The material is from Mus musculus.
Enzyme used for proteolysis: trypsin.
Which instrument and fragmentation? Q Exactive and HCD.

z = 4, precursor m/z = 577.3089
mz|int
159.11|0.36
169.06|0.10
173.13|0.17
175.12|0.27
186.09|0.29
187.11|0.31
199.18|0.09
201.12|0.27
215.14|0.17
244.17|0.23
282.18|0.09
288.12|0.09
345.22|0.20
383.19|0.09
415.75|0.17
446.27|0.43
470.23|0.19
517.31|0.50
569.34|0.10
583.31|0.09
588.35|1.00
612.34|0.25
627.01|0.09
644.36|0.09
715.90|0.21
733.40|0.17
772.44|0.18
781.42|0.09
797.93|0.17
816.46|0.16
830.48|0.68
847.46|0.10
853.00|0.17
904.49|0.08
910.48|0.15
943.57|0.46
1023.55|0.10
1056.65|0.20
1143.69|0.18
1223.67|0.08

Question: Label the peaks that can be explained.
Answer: 169.06 b2-NH3, 175.12 y1, 186.09 b2, 612.34 y10^2, 627.01 y15^3, 644.36 y5, 733.40 y11^2, 781.42 y6, 797.93 y12^2, 847.46 y13^2, 904.49 y14^2, 910.48 y7, 1023.55 y8, 1223.67 y10

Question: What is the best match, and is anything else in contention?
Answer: ANELANVEK(gg)SIIEHQDLLR [99%]

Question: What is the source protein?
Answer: Guanine nucleotide exchange protein SMCR8 (Smcr8, Q3UMB5), residues 233 to 251.

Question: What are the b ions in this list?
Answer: b2.

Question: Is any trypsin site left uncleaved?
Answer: There are none.

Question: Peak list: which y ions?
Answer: y1, y5, y6, y7, y8, y10, y11, y12, y13, y14 and y15.